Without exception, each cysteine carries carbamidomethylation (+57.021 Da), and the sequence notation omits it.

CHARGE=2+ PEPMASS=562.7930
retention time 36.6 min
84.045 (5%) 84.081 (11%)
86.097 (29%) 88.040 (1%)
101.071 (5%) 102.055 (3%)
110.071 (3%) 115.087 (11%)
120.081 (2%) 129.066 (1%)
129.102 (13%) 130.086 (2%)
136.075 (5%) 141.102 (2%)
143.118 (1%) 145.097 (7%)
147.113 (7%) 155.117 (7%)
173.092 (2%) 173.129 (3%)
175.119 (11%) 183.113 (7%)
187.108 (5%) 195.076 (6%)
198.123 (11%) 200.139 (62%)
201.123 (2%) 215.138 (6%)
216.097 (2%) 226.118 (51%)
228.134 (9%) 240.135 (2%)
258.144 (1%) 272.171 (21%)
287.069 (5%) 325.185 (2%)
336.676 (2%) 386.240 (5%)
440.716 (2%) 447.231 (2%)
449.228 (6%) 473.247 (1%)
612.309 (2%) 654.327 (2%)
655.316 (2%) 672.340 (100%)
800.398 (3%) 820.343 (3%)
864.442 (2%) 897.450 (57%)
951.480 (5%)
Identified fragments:
y1 +R 175.119
y4 +SGQ 447.231
y6 +PQ 672.340
y6^2+ 336.676
y7 +Q 800.398
y8 +P 897.450
y8^2+ 449.228
b2 +NL 228.134
b3 +P 325.185
y6-H2O 654.327
y6-NH3 655.316
y8-NH3^2+ 440.716
a2 200.139
int PQ-CO 198.123
int QS 216.097
int PQ 226.118
Imm-Q-NH3 84.045
Imm-L/I 86.097
Imm-Q 101.071
Best hit: NLPQPQSGQR - secure, 98%
Mods: none
Elemental formula: C46H77N17O16
Share of listed intensity explained: 70%
Neutral mass: 1123.571 Da
Order not shown by the fragments: N1-L2, P5-Q6, S7-Q9

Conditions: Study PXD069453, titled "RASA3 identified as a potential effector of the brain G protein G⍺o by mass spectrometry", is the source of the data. Source organism: Mus musculus. Proteolytic enzyme: trypsin. Instrument | Q Exactive Plus.